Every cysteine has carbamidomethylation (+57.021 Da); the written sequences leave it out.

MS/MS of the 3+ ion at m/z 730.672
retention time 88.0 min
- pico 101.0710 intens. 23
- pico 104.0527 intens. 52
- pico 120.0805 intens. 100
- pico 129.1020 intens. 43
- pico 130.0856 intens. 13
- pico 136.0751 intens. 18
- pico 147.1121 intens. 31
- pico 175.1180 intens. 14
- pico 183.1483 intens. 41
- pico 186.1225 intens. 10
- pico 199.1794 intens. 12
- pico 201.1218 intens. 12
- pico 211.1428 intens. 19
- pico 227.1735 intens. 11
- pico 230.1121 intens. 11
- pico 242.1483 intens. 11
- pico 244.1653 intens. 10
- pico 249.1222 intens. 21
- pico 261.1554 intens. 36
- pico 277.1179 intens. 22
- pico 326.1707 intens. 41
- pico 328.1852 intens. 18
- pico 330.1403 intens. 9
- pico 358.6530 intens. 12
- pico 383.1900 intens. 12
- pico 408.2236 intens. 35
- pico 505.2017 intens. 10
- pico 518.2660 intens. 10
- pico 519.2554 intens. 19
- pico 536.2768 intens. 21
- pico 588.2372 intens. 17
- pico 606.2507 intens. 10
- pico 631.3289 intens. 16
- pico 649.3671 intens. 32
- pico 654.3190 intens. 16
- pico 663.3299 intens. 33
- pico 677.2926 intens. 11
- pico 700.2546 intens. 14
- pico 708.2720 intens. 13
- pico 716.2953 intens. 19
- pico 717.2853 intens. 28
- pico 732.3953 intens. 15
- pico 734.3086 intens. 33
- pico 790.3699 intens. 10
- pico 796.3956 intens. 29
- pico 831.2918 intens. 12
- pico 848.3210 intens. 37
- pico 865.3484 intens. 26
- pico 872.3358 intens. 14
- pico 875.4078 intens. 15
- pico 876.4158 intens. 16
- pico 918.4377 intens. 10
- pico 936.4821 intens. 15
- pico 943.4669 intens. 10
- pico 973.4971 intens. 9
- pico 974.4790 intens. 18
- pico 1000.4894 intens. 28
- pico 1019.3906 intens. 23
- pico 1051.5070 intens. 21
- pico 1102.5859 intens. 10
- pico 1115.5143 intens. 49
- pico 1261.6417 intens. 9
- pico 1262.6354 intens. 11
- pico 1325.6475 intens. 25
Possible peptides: {"FENNTQMPLDGFM[+15.9949]IQFNK": "near certain, 99%"}
PTMs: oxidation on M13
Molecular formula: C97H144N24O30S2
Intensity explained: 73%
Bonds covered: 14 of 17
Source protein: Beta-adaptin-like protein (AXG93_1200s1350, A0A176WKW5)
Protein positions: 719-736
Protein's organism: Marchantia polymorpha
Measured neutral mass: 2188.994 Da
Annotation:
- pico 101.0710 intens. 23 "imm(Q)"
- pico 104.0527 intens. 52 "imm(M)"
- pico 120.0805 intens. 100 "imm(F)"
- pico 129.1020 intens. 43 "y1-H2O"
- pico 130.0856 intens. 13 "y1-NH3"
- pico 136.0751 intens. 18 "unassigned"
- pico 147.1121 intens. 31 "y1"
- pico 175.1180 intens. 14 "unassigned"
- pico 183.1483 intens. 41 "int PL-CO"
- pico 186.1225 intens. 10 "unassigned"
- pico 199.1794 intens. 12 "unassigned"
- pico 201.1218 intens. 12 "unassigned"
- pico 211.1428 intens. 19 "int PL"
- pico 227.1735 intens. 11 "unassigned"
- pico 230.1121 intens. 11 "int TQ"
- pico 242.1483 intens. 11 "int IQ"
- pico 244.1653 intens. 10 "unassigned"
- pico 249.1222 intens. 21 "a2"
- pico 261.1554 intens. 36 "y2"
- pico 277.1179 intens. 22 "b2"
- pico 326.1707 intens. 41 "int PLD"
- pico 328.1852 intens. 18 "unassigned"
- pico 330.1403 intens. 9 "int NNT"
- pico 358.6530 intens. 12 "unassigned"
- pico 383.1900 intens. 12 "int PLDG"
- pico 408.2236 intens. 35 "y3"
- pico 505.2017 intens. 10 "b4"
- pico 518.2660 intens. 10 "unassigned"
- pico 519.2554 intens. 19 "y4-NH3"
- pico 536.2768 intens. 21 "y4"
- pico 588.2372 intens. 17 "b5-H2O"
- pico 606.2507 intens. 10 "b5"
- pico 631.3289 intens. 16 "y11-CH4SO 2+"
- pico 649.3671 intens. 32 "y5"
- pico 654.3190 intens. 16 "y11-H2O 2+"
- pico 663.3299 intens. 33 "y11 2+"
- pico 677.2926 intens. 11 "int PLDGFM[+15.9949]"
- pico 700.2546 intens. 14 "unassigned"
- pico 708.2720 intens. 13 "unassigned"
- pico 716.2953 intens. 19 "b6-H2O"
- pico 717.2853 intens. 28 "b6-NH3"
- pico 732.3953 intens. 15 "unassigned"
- pico 734.3086 intens. 33 "b6"
- pico 790.3699 intens. 10 "unassigned"
- pico 796.3956 intens. 29 "y6"
- pico 831.2918 intens. 12 "unassigned"
- pico 848.3210 intens. 37 "b7-NH3"
- pico 865.3484 intens. 26 "b7"
- pico 872.3358 intens. 14 "unassigned"
- pico 875.4078 intens. 15 "unassigned"
- pico 876.4158 intens. 16 "unassigned"
- pico 918.4377 intens. 10 "unassigned"
- pico 936.4821 intens. 15 "unassigned"
- pico 943.4669 intens. 10 "y7"
- pico 973.4971 intens. 9 "unassigned"
- pico 974.4790 intens. 18 "unassigned"
- pico 1000.4894 intens. 28 "y8"
- pico 1019.3906 intens. 23 "unassigned"
- pico 1051.5070 intens. 21 "unassigned"
- pico 1102.5859 intens. 10 "unassigned"
- pico 1115.5143 intens. 49 "y9"
- pico 1261.6417 intens. 9 "unassigned"
- pico 1262.6354 intens. 11 "unassigned"
- pico 1325.6475 intens. 25 "y11"

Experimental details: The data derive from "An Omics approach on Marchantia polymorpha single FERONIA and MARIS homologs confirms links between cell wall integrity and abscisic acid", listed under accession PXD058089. Source species: Marchantia polymorpha. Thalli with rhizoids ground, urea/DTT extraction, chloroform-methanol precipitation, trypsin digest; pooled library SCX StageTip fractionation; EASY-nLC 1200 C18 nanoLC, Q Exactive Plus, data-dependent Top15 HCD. Peptides were produced with trypsin as the protease. Recorded with HCD fragmentation (instrument: Q Exactive Plus).